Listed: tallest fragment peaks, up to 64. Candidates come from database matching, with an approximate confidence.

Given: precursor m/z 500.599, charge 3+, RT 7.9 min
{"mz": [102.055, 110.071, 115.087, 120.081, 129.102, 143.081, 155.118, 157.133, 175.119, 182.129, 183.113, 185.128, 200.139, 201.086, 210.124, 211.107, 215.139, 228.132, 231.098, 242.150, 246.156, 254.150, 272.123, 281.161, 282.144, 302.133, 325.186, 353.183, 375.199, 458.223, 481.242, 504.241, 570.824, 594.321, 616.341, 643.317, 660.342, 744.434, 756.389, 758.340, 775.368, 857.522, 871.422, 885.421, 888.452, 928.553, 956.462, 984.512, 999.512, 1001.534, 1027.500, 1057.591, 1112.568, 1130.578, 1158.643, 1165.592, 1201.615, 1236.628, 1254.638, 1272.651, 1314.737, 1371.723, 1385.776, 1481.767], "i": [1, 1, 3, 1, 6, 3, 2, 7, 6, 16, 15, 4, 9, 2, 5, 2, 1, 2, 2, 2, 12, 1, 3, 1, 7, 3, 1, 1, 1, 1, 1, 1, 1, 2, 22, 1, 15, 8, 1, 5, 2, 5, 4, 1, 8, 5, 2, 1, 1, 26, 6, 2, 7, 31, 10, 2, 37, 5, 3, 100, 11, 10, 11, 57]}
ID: QVAAELLDREEAR
Certainty: firm
Other possibilities: none found
Modifications: none; Calculated mass: 1498.7740 Da; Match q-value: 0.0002; Precursor neutral mass: 1498.775 Da; Stretches of unproven order: none
Interpreted peaks: 175.119 y1; 246.156 y2; 375.199 y3; 504.241 y4; 660.342 y5; 775.368 y6; 888.452 y7; 1001.534 y8; 1130.578 y9; 1201.615 y10; 1272.651 y11; 1371.723 y12; 228.132 b2; 1254.638 b11; 643.317 y5-NH3; 758.340 y6-NH3; 871.422 y7-NH3; 984.512 y8-NH3; 1112.568 y9-H2O; 210.124 b2-H2O; 211.107 b2-NH3; 281.161 b3-H2O; 282.144 b3-NH3; 353.183 b4-NH3; 481.242 b5-H2O; 594.321 b6-H2O; 1236.628 b11-H2O; 200.139 a2; 115.087 AA-CO internal; 143.081 AA internal; 201.086 AE internal; 242.150 VAA internal; 272.123 AAE internal; 102.055 imm E

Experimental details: Enzymatic digestion was performed using trypsin. These spectra were measured on Orbitrap Fusion Lumos.